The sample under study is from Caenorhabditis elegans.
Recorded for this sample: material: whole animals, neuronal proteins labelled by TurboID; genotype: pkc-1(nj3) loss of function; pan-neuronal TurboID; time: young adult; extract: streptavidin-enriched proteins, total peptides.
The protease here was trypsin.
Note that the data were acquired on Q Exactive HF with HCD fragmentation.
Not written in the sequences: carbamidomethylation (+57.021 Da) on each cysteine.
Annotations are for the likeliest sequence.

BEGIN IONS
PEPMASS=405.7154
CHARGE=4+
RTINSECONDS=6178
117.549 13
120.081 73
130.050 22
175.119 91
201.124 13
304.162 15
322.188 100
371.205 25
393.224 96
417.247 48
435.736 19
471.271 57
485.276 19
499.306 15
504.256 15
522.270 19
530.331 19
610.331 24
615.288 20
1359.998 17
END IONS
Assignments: [(175.119, "y1 +R"), (322.188, "y2 +F"), (393.224, "y3 +A"), (522.270, "y4 +E"), (371.205, "b3 +RVD"), (499.306, "b4 +K"), (435.736, "b7++ +LEE"), (485.276, "b8++ +V"), (504.256, "y4-H2O"), (120.081, "b2-NH3++")]
Peptide matches:
1) RVDKLEEVEEAFR: 0.99
Chemical formula: C70H114N20O24
Calculated mass: 1618.8315 Da
Precursor mass error: +0.6 ppm
Explained intensity: 66%
Bond coverage: 8 of 12
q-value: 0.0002
From protein: Pyruvate carboxylase 1 (pyc-1, O17732)
Species: Caenorhabditis elegans
Neutral mass: 1618.832 Da